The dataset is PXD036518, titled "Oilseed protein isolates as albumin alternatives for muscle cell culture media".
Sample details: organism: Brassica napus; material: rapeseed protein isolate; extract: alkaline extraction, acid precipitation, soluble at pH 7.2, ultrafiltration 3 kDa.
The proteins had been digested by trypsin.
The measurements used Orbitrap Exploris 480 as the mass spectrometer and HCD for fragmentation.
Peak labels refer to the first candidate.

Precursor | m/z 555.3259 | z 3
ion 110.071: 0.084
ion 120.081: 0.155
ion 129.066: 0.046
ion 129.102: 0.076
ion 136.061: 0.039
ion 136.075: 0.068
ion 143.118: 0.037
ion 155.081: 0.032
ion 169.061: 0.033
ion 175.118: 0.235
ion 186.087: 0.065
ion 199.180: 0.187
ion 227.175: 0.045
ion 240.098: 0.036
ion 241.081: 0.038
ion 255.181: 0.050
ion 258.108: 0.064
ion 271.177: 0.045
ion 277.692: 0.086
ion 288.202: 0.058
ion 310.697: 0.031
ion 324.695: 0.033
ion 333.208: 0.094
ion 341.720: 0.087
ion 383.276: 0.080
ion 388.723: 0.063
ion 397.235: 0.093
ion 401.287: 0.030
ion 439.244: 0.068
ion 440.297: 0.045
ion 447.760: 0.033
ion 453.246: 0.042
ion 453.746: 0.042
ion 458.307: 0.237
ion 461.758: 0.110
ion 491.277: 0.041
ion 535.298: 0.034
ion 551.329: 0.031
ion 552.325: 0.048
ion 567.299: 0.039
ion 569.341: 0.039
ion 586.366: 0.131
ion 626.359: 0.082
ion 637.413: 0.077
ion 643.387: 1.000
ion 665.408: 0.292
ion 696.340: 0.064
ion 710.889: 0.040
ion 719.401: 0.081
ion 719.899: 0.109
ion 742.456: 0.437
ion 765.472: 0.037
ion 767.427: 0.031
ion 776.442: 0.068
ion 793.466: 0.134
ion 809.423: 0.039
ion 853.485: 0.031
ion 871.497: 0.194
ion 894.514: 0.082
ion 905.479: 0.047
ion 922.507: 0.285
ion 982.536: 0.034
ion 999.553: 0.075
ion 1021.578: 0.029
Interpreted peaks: y1 +R at 175.118; y2 +I at 288.202; y3 +I at 401.287; y4 +G at 458.307; y5 +Q at 586.366; y6 +G at 643.387; y7 +V at 742.456; y8 +E at 871.497; y9 +Q at 999.553; y13++ at 719.401; b2 +LI at 227.175; b3 +R at 383.276; b4 +G at 440.297; b6 +PQ at 665.408; b6++ at 333.208; b7 +Q at 793.466; b7++ at 397.235; b8 +E at 922.507; b8++ at 461.758; b9 +V at 1021.578; y2-NH3 at 271.177; y5-NH3 at 569.341; y6-NH3 at 626.359; y8-H2O at 853.485; y9-NH3 at 982.536; y9-H2O++ at 491.277; y13-NH3++ at 710.889; y14-NH3++ at 767.427; b6-NH3++ at 324.695; b7-NH3 at 776.442; b7-NH3++ at 388.723; b8-NH3 at 905.479; b8-NH3++ at 453.246; a2 at 199.180; a6 at 637.413; a7 at 765.472; a8 at 894.514; int. GP at 155.081; int. GQ at 186.087; int. QE-H2O at 240.098; int. QE at 258.108; int. RGPQ at 439.244; b8-NH3++ iso1 at 453.746; y13++ iso1 at 719.899
Rank 1: LIRGPQQEVGQGIIR - 0.99
PTMs: none
Theoretical neutral mass: 1662.9529 Da
Matched intensity: 82%
Measured neutral mass: 1662.956 Da
Residues whose order the peaks leave open: P5-Q6